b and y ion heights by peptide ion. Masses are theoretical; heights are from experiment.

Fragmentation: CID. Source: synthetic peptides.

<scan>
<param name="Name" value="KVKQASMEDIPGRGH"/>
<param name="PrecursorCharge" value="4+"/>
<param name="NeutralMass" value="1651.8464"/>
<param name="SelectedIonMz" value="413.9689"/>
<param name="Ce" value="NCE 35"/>
<mz_values>156.077 228.171 262.140 318.682 321.700 337.827 356.266 366.838 369.199 376.196 387.221 426.221 440.717 451.742 475.902 484.324 499.933 506.237 509.255 523.274 549.753 555.361 565.797 585.272 649.301</mz_values>
<intensity_values>20 20 649 430 10 20 20 20 10 30 30 80 50 20 40 10 50 100 999 480 40 20 100 10 10</intensity_values>
<annotation>"y1" "b2" "y5^2" "y6^2" "b6^2" "y9^3" "b3" "y10^3" "y3" "y7^2" "b7^2" "y4" "y8^2" "b8^2" "y13^3" "b4" "b14^3" "y9^2" "b9^2" "y5" "y10^2" "b5" "b10^2" "y11^2" "y12^2"</annotation>
</scan>

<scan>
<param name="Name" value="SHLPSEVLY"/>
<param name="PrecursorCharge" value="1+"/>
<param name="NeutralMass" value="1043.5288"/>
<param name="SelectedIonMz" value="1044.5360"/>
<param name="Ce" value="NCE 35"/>
<mz_values>338.182 522.267 651.310 707.361 750.378 820.445 863.462 957.504</mz_values>
<intensity_values>110 20 140 639 699 350 999 20</intensity_values>
<annotation>"b3" "b5" "b6" "y6" "b7" "y7" "b8" "y8"</annotation>
</scan>

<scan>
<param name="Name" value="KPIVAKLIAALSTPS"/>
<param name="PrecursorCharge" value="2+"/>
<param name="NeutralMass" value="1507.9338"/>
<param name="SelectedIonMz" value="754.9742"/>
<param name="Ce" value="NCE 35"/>
<mz_values>304.150 339.239 391.182 438.307 467.826 503.345 504.266 509.345 536.324 559.887 575.304 603.403 637.440 642.400 646.341 653.926 690.927 702.453 863.608 934.645 1000.604 1005.682 1071.641 1118.766 1170.709 1205.798 1283.793 1306.846 1380.846</mz_values>
<intensity_values>48 16 32 81 32 48 48 97 32 113 64 81 97 32 113 999 16 210 226 177 32 210 32 322 32 129 32 451 16</intensity_values>
<annotation>"y3" "b3" "y4" "b4" "b9^2" "b10^2" "y5" "b5" "y11^2" "b11^2" "y6" "b12^2" "b6" "y13^2" "y7" "b13^2" "y14^2" "b14^2" "b8" "b9" "y10" "b10" "y11" "b11" "y12" "b12" "y13" "b13" "y14"</annotation>
</scan>

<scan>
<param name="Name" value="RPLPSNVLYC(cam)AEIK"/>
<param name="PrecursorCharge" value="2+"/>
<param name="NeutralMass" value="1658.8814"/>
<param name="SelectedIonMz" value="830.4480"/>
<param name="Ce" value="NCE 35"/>
<mz_values>254.161 260.197 367.245 382.724 389.239 439.266 460.277 498.265 520.798 551.330 555.287 598.803 600.813 620.307 636.332 647.329 665.373 700.853 703.871 752.397 757.395 764.441 783.371 877.525 896.455 995.523 1040.589 1109.566 1200.619 1271.656 1293.651 1400.699 1406.735 1503.788 1513.783</mz_values>
<intensity_values>20 130 50 10 40 40 90 30 120 30 140 10 150 150 250 40 40 400 20 10 90 210 170 460 70 20 569 90 150 170 110 999 30 80 330</intensity_values>
<annotation>"b2" "y2" "b3" "b7^2" "y3" "b8^2" "y4" "y8^2" "b9^2" "b5" "y9^2" "y10^2" "b10^2" "y5" "b11^2" "y11^2" "b6" "b12^2" "y12^2" "y13^2" "b13^2" "b7" "y6" "b8" "y7" "y8" "b9" "y9" "b10" "b11" "y11" "b12" "y12" "y13" "b13"</annotation>
</scan>

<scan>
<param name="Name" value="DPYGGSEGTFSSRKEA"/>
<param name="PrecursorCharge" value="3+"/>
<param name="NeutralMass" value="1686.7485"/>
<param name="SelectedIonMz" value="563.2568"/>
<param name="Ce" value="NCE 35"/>
<mz_values>213.087 376.150 412.717 433.172 463.241 490.193 491.751 590.326 599.789 628.299 656.810 677.358 706.268 735.336 738.342 799.858 824.426</mz_values>
<intensity_values>40 120 10 50 10 20 50 10 40 250 999 30 10 30 539 30 10</intensity_values>
<annotation>"b2" "b3" "y7^2" "b4" "y8^2" "b5" "y9^2" "y5" "y11^2" "y12^2" "y13^2" "y6" "b7" "b14^2" "y14^2" "b15^2" "y7"</annotation>
</scan>

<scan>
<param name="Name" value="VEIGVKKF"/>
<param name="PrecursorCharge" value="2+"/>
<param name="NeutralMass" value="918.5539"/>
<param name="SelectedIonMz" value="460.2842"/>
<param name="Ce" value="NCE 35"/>
<mz_values>166.086 229.118 294.181 313.697 342.202 346.229 377.745 399.224 410.750 422.276 498.292 521.345 578.366 626.387 691.450 754.482 820.493</mz_values>
<intensity_values>230 669 120 30 70 699 190 90 689 330 60 70 579 30 999 250 60</intensity_values>
<annotation>"y1" "b2" "y2" "b6^2" "b3" "y6^2" "b7^2" "b4" "y7^2" "y3" "b5" "y4" "y5" "b6" "y6" "b7" "y7"</annotation>
</scan>

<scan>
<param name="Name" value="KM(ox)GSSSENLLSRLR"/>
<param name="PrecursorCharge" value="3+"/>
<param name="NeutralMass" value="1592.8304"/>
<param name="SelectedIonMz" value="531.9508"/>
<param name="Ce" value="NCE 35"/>
<mz_values>175.119 436.277 475.716 500.799 507.223 544.315 587.831 631.347 644.420 659.857 710.367 723.298 733.375 837.341</mz_values>
<intensity_values>19 314 37 19 19 37 74 92 19 666 55 55 999 19</intensity_values>
<annotation>"y1" "y7^2" "b9^2" "y8^2" "b5" "y9^2" "y10^2" "y11^2" "y5" "y12^2" "b13^2" "b7" "y13^2" "b8"</annotation>
</scan>

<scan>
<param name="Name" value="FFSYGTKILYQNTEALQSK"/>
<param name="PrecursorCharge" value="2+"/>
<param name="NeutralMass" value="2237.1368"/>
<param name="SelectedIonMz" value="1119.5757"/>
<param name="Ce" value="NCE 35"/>
<mz_values>362.203 382.176 475.287 509.762 529.289 545.239 546.325 602.261 674.850 675.367 703.309 704.378 731.872 768.425 776.415 818.949 831.404 846.917 847.460 882.436 890.458 928.991 938.978 944.488 972.507 1003.007 1018.516 1046.042 1046.523 1057.572 1181.580 1220.635 1294.664 1348.694 1407.748 1462.737 1535.843 1563.784 1636.891 1692.827 1693.912 1763.864 1856.975 1876.948 1944.007</mz_values>
<intensity_values>50 30 110 20 30 30 180 20 10 80 40 20 10 30 100 40 110 10 100 30 280 110 20 490 320 100 300 40 60 390 859 210 999 130 639 70 190 40 60 110 210 80 10 110 10</intensity_values>
<annotation>"y3" "b3" "y4" "y9^2" "b9^2" "b4" "y5" "b5" "b11^2" "y6" "b6" "y12^2" "b12^2" "y13^2" "y7" "y14^2" "b7" "b14^2" "y15^2" "b15^2" "y8" "y16^2" "b16^2" "b8" "y17^2" "b17^2" "y9" "y18^2" "b18^2" "b9" "y10" "b10" "y11" "b11" "y12" "b12" "y13" "b13" "y14" "b14" "y15" "b15" "y16" "b16" "y17"</annotation>
</scan>

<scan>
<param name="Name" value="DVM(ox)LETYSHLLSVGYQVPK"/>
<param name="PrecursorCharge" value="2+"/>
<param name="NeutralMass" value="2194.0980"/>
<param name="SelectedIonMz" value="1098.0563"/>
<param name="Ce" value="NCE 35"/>
<mz_values>343.234 362.138 471.293 475.222 495.785 552.327 603.279 604.265 620.856 634.356 659.821 664.372 691.377 705.312 745.904 752.871 781.382 790.446 796.428 862.914 868.376 877.478 917.491 926.943 955.408 976.477 990.562 1025.004 1040.543 1103.646 1205.551 1240.705 1318.635 1327.737 1405.667 1490.800 1504.735 1561.757 1591.848 1720.891 1724.820 1833.974 1852.879 1951.947</mz_values>
<intensity_values>84 168 63 53 11 21 11 95 32 137 53 42 999 63 21 53 116 294 116 63 168 915 200 95 116 210 820 158 421 126 421 442 883 484 168 284 294 116 389 137 116 11 95 558</intensity_values>
<annotation>"y3" "b3" "y4" "b4" "y9^2" "y10^2" "b10^2" "b5" "y11^2" "y5" "b11^2" "y12^2" "y6" "b6" "y13^2" "b13^2" "b14^2" "y7" "y14^2" "b15^2" "b7" "y8" "y16^2" "b16^2" "b8" "b17^2" "y9" "b18^2" "y18^2" "y10" "b10" "y11" "b11" "y12" "b12" "y13" "b13" "b14" "y14" "y15" "b15" "y16" "b16" "b17"</annotation>
</scan>

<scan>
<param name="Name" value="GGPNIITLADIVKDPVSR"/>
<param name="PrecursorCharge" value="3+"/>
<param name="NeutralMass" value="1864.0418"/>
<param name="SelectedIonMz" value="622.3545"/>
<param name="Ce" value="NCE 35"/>
<mz_values>212.103 326.146 439.230 457.277 458.272 514.790 550.309 552.314 573.299 606.851 657.375 704.396 713.917 770.459 827.480 876.007</mz_values>
<intensity_values>20 10 130 10 50 20 20 40 20 50 270 20 999 90 50 20</intensity_values>
<annotation>"b3" "b4" "b5" "y8^2" "y4" "y9^2" "y10^2" "b6" "y5" "y11^2" "y12^2" "b14^2" "y13^2" "y14^2" "y15^2" "y16^2"</annotation>
</scan>

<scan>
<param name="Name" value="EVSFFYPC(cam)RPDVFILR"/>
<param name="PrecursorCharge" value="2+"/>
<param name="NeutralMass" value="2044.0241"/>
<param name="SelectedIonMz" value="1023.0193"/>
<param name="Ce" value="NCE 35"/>
<mz_values>401.287 463.219 508.306 548.355 588.321 593.771 610.287 636.848 642.298 647.424 699.811 718.379 749.345 762.451 773.350 791.914 822.879 859.504 865.448 870.403 879.421 908.964 935.963 958.498 1015.605 1175.635 1186.535 1272.688 1283.588 1398.615 1435.751 1497.683 1644.752 1757.836 1816.920 1870.920</mz_values>
<intensity_values>20 20 30 70 40 30 50 80 20 889 30 80 30 40 40 50 70 190 90 30 60 140 70 589 60 60 80 70 50 999 10 30 60 60 10 160</intensity_values>
<annotation>"y3" "b4" "y8^2" "y4" "y9^2" "b9^2" "b5" "y10^2" "b10^2" "y5" "b11^2" "y11^2" "b12^2" "y6" "b6" "y12^2" "b13^2" "y7" "y13^2" "b7" "b14^2" "y14^2" "b15^2" "y15^2" "y8" "y9" "b9" "y10" "b10" "b11" "y11" "b12" "b13" "b14" "y14" "b15"</annotation>
</scan>